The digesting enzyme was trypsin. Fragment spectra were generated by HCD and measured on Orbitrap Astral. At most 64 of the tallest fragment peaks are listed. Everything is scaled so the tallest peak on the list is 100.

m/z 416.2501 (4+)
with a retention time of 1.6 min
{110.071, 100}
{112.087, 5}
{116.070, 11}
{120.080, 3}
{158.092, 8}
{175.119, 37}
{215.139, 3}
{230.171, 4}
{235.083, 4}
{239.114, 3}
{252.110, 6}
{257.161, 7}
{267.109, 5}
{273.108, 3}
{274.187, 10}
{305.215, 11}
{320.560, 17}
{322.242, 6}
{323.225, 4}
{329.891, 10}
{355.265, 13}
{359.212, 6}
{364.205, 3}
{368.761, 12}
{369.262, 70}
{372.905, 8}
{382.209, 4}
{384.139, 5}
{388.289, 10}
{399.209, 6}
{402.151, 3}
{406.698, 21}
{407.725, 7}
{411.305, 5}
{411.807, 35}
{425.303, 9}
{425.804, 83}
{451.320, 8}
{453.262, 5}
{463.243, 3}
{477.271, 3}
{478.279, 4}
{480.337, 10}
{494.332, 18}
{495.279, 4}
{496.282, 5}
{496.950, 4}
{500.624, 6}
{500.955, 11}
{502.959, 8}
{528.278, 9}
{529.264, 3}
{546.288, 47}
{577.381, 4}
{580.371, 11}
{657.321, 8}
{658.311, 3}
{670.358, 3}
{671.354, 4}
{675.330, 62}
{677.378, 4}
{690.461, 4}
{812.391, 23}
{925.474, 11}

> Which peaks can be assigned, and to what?
y1+ (175.12) | y4+ (546.29) | y5+ (675.33) | y6+ (812.39) | y6++ (406.70) | y7+ (925.47) | y7++ (463.24) | b1++ (369.26) | b2++ (425.80) | b3++ (494.33) | b3+++ (329.89) | b4+++ (372.91) | y1-NH3+ (158.09) | y4-H2O+ (528.28) | y4-NH3+ (529.26) | y5-H2O+ (657.32) | y5-NH3+ (658.31) | HE-CO internal (239.11) | HE internal (267.11) | immonium H (110.07) | immonium R-NH3 (112.09) | tag ion (305.22)

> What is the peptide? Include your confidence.
(+304.21)-K(+304.21)LHEEELR, 99%

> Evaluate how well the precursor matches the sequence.
The m/z calculates to 416.2512, so the error is -2.7 ppm.

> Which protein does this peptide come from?
Peripherin (PRPH, P41219), residues 230 to 237.

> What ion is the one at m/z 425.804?
m/z 425.804 is due to b2++, that is, the first 2 residues (KL), charge 2+.